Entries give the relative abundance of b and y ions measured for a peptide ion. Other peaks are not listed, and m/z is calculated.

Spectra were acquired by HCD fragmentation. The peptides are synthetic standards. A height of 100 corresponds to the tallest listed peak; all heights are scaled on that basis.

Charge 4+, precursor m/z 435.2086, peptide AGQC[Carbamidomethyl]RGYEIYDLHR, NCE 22
129.066	16	b2
156.593	3	y2²⁺
175.119	7	y1
213.135	28	y3²⁺
257.124	3	b3
270.648	3	y4²⁺
287.132	3	b5²⁺
312.178	12	y2
352.180	16	y5²⁺
397.174	3	b7²⁺
408.722	10	y6²⁺
425.262	10	y3
441.226	6	y10³⁺
461.695	10	b8²⁺
473.243	7	y7²⁺
494.570	35	y11³⁺
518.237	7	b9²⁺
537.256	44	y12³⁺
540.289	31	y4
556.263	100	y13³⁺
583.285	4	y9²⁺
657.283	6	b11²⁺
703.352	29	y5
741.351	4	y11²⁺
816.436	4	y6
922.384	7	b8
1035.468	1	b9

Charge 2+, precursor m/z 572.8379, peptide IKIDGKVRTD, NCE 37
134.045	6	y1
242.186	28	b2
338.193	6	y6²⁺
355.270	13	b3
391.194	7	y3
395.706	8	y7²⁺
452.248	9	y8²⁺
470.297	3	b4
490.262	8	y4
516.296	39	y9²⁺
675.378	65	y6
790.405	69	y7
903.489	100	y8
1031.584	7	y9

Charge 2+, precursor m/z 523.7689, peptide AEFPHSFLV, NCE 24
118.086	53	y1
201.087	78	b2
231.170	20	y2
348.155	12	b3
408.687	8	b7²⁺
423.729	26	y7²⁺
465.229	29	b8²⁺
488.250	4	y8²⁺
602.330	15	y5
669.299	5	b6
699.382	52	y6
816.367	39	b7
846.451	100	y7
929.452	94	b8
975.493	4	y8

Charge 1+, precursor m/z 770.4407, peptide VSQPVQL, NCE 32
187.108	2	b2
260.160	62	y2
315.166	10	b3
359.229	8	y3
412.219	19	b4
456.282	100	y4
511.287	11	b5
639.346	5	b6

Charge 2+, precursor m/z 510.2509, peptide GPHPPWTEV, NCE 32
118.086	100	y1
155.081	3	b2
243.627	2	b5²⁺
247.129	14	y2
292.140	53	b3
336.666	10	b6²⁺
348.177	8	y3
387.190	12	b7²⁺
389.193	20	b4
451.711	7	b8²⁺
486.246	12	b5
534.256	2	y4
672.325	78	b6
728.361	17	y6
773.373	85	b7
902.416	81	b8

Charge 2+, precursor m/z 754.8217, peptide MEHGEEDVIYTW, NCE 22
205.097	47	y1
306.145	100	y2
464.179	4	b8²⁺
469.208	26	y3
520.721	12	b9²⁺
582.292	4	y4
602.253	17	b10²⁺
652.777	28	b11²⁺
828.283	7	b7
927.351	36	b8
1040.435	95	b9
1203.499	96	b10
1304.546	32	b11

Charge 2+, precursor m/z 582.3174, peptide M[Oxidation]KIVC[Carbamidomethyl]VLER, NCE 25
175.119	11	y1
276.138	52	b2
304.162	6	y2
389.222	61	b3
417.246	8	y3
488.290	16	b4
508.800	8	y8²⁺
516.314	7	y4
648.321	3	b5
676.345	42	y5
747.389	4	b6
775.413	100	y6
860.473	3	b7
888.497	82	y7
989.516	4	b8
1016.592	5	y8

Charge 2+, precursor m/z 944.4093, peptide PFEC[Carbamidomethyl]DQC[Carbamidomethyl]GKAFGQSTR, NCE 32
175.119	16	y1
245.128	53	b2
363.199	27	y3
374.171	48	b3
491.257	8	y4
534.202	19	b4
548.279	61	y5
597.239	7	b10²⁺
649.229	44	b5
677.812	6	y12²⁺
695.347	77	y6
757.827	42	y13²⁺
766.384	100	y7
777.287	9	b6
822.349	48	y14²⁺
894.479	23	y8
895.883	60	y15²⁺
951.501	78	y9
1111.531	73	y10
1122.434	15	b9
1193.471	8	b10
1239.590	71	y11
1340.540	9	b11
1354.617	36	y12
1514.647	41	y13
1643.690	26	y14

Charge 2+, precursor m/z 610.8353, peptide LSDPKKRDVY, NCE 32
182.081	2	y1
201.123	4	b2
281.150	2	y2
316.150	4	b3
404.737	3	y6²⁺
453.264	100	y7²⁺
470.764	11	b8²⁺
510.777	11	y8²⁺
520.298	14	b9²⁺
552.278	4	y4
554.293	16	y9²⁺
680.373	12	y5
808.468	6	y6
905.520	29	y7
940.521	2	b8
1020.547	4	y8
1107.579	3	y9

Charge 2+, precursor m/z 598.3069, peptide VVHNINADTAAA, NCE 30
161.092	78	y2
199.144	4	b2
232.129	10	y3
336.203	10	b3
374.709	9	b7²⁺
432.222	29	b8²⁺
450.246	13	b4
482.746	100	b9²⁺
518.265	10	b10²⁺
563.330	25	b5
677.373	31	b6
748.410	34	b7
863.437	40	b8
964.485	43	b9
1035.522	43	b10

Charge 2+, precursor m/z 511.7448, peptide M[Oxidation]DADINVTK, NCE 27
147.113	28	y1
248.160	64	y2
263.070	79	b2
334.107	39	b3
347.229	17	y3
380.714	2	y7²⁺
449.134	24	b4
461.272	67	y4
562.218	7	b5
574.356	50	y5
676.261	8	b6
689.383	94	y6
760.420	100	y7
775.329	10	b7
875.447	49	y8